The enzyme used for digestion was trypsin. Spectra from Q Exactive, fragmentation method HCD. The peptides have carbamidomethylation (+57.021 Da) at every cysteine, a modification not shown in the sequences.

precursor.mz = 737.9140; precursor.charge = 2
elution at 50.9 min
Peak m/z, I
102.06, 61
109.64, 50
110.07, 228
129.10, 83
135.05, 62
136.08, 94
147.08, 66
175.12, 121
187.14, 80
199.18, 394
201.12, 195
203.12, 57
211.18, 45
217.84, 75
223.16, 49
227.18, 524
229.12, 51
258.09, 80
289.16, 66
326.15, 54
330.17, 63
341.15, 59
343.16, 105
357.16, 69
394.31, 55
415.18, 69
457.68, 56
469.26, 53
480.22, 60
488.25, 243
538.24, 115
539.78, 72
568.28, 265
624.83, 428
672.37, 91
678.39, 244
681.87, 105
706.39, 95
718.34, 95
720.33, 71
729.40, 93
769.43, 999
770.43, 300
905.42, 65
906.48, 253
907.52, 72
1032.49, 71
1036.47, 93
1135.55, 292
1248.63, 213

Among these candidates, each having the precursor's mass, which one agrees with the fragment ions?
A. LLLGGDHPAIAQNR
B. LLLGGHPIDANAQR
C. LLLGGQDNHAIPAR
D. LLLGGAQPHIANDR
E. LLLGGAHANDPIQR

Choose A, LLLGGDHPAIAQNR.

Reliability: 99%
Annotated peaks: 110.07 is imm(H); 175.12 is y1; 199.18 is a2; 227.18 is b2; 289.16 is y2; 343.16 is LGGD internal; 488.25 is y4; 539.78 is y10++; 568.28 is y11++; 624.83 is y12++; 672.37 is y6; 678.39 is a7; 706.39 is b7; 729.40 is precursor-NH3++; 769.43 is y7; 906.48 is y8; 1135.55 is y11; 1248.63 is y12